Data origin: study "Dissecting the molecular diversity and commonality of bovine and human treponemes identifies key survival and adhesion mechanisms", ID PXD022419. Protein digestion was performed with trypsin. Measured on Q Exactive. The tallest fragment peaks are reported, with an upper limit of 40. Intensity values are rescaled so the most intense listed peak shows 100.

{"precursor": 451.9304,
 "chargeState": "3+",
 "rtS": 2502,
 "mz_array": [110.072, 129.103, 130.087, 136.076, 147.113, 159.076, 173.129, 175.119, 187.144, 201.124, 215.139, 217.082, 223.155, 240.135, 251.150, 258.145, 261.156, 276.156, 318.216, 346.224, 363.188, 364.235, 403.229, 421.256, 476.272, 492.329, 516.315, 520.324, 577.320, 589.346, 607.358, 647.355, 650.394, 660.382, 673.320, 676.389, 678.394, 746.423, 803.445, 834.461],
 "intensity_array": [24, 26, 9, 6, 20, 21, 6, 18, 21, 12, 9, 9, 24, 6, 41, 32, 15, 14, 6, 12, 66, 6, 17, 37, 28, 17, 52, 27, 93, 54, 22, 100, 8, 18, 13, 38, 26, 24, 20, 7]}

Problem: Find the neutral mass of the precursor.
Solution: Taking the proton mass 1.00728 off the m/z and then multiplying by 3 gives 1352.769 Da.

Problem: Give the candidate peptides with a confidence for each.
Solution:
  HLLGVSAVTISEK [high]

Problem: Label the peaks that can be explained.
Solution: 577.320 = y5, 363.188 = y3, 589.346 = b6-H2O, 251.150 = b2, 676.389 = y6, 421.256 = b4, 258.145 = y2-H2O, 476.272 = y4, 520.324 = b5, 678.394 = b7, 129.103 = y1-H2O, 110.072 = imm(H), 223.155 = a2, 607.358 = b6, 187.144 = internal TI-CO, 147.113 = y1, 660.382 = b7-H2O, 492.329 = a5, 276.156 = y2, 346.224 = b3-H2O, 201.124 = internal VT, 215.139 = internal TI, 130.087 = y1-NH3, 217.082 = internal SE, 650.394 = a7, 834.461 = y8, 364.235 = b3, 173.129 = internal VT-CO
Another precursor seems to contribute: TGVMLIDR, 2+, precursor 452.75. Ions: 159.076 = b2, 175.119 = y1, 403.229 = y3, 516.315 = y4, 647.355 = y5, 746.423 = y6, 803.445 = y7